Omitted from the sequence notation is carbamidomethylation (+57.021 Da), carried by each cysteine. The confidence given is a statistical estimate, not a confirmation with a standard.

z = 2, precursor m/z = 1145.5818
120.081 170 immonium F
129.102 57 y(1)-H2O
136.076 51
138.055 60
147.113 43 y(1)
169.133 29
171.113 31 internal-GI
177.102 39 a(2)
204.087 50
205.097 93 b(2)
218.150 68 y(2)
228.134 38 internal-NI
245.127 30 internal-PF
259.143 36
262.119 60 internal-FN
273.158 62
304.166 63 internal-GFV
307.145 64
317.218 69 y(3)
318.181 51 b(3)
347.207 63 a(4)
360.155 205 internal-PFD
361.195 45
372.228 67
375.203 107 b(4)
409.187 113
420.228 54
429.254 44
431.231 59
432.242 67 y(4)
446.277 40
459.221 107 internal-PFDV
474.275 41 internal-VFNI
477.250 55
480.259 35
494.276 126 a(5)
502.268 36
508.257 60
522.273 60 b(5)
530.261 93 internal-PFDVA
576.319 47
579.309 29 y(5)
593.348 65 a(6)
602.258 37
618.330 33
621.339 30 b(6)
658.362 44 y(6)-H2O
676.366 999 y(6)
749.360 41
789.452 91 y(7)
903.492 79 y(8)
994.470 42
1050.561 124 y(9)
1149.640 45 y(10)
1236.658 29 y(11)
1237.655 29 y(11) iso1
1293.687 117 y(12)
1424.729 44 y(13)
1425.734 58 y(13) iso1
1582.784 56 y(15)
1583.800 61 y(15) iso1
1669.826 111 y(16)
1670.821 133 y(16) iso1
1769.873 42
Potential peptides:
#1 FGIGFVSGTMGSVFNIPFDVAK (confidence 0.99)
PTMs: none | Elemental formula: C108H160N24O29S | Precursor error: -0.6 ppm | Cleavages seen: 19 of 21 | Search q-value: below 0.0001 | Species: Mus musculus | Order not fixed by the main ion series: F1-G2, G8-T9

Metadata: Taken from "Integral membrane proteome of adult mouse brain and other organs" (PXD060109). The analysed material came from Mus musculus. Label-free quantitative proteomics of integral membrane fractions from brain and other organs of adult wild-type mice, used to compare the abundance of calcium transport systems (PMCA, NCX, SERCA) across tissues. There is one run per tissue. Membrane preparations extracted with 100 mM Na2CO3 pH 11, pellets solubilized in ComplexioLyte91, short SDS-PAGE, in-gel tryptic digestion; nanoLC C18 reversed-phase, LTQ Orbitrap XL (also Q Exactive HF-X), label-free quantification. Proteins were proteolysed with trypsin.